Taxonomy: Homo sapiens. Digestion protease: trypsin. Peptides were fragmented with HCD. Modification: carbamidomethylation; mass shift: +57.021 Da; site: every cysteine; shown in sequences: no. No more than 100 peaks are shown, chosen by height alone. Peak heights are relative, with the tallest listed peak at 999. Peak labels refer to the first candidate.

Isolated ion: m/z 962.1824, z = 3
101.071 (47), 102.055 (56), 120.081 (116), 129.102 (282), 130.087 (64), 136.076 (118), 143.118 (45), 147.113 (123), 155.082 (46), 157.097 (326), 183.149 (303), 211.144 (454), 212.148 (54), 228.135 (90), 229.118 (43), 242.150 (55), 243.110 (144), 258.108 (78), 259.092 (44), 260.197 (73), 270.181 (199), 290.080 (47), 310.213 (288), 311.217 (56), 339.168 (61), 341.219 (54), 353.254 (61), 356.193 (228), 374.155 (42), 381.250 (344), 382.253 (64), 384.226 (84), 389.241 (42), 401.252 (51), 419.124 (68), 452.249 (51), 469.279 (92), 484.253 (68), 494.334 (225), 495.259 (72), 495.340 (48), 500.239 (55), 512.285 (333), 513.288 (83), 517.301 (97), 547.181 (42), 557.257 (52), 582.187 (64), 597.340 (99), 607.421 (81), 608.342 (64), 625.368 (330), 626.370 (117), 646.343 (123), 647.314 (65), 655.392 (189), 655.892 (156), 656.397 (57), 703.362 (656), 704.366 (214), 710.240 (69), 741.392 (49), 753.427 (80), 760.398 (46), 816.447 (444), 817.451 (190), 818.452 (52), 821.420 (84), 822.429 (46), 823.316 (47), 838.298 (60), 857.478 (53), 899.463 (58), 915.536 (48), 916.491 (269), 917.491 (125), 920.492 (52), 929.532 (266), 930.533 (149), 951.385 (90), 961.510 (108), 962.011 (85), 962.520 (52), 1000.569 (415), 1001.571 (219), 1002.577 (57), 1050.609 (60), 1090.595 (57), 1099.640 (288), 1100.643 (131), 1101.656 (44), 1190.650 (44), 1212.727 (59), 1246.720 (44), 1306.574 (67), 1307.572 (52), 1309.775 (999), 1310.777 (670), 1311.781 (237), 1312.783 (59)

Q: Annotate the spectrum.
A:
  147.113 y1 +K
  260.197 y2 +L
  389.241 y3 +E
  517.301 y4 +Q
  646.343 y5 +E
  703.362 y6 +G
  816.447 y7 +I
  929.532 y8 +I
  1000.569 y9 +A
  1099.640 y10 +V
  1212.727 y11 +L
  1309.775 y12 +P
  655.392 y12 2+
  157.097 b1 +(carb)-L
  270.181 b2 +L
  384.226 b3 +N
  512.285 b4 +Q
  625.368 b5 +L
  753.427 b6 +Q
  916.491 b7 +Y
  130.087 y1-NH3
  495.259 b4-NH3
  608.342 b5-NH3
  899.463 b7-NH3
  129.102 a1
  183.149 int. IP-CO
  211.144 int. IP
  228.135 int. LN
  242.150 int. QL
  243.110 int. NQ
  258.108 int. EQ
  259.092 int. EE
  290.080 int. CE
  310.213 int. PLV
  356.193 int. LNQ
  381.250 int. GIPL
  419.124 int. CEE
  469.279 int. LNQL
  484.253 int. NQLQ
  494.334 int. PLVAI
  500.239 int. EQEL
  582.187 int. YCEE
  607.421 int. PLVAII
  101.071 immonium Q
  102.055 immonium E
  136.076 immonium Y
  212.148 int. IP isotope
  311.217 int. PLV isotope
  382.253 int. GIPL isotope
  495.340 int. PLVAI isotope
  513.288 b4 isotope
  626.370 b5 isotope
  655.892 y12 2+ isotope
  656.397 y12 2+ 2nd isotope
  704.366 y6 isotope
  817.451 y7 isotope
  818.452 y7 2nd isotope
  917.491 b7 isotope
  930.533 y8 isotope
  1001.571 y9 isotope
  1002.577 y9 2nd isotope
  1100.643 y10 isotope
  1101.656 y10 2nd isotope
  1310.777 y12 isotope
  1311.781 y12 2nd isotope
  1312.783 y12 3rd isotope

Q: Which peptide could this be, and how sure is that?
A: (carb)-LLNQLQYCEEAGIPLVAIIGEQELK (very high, 99%)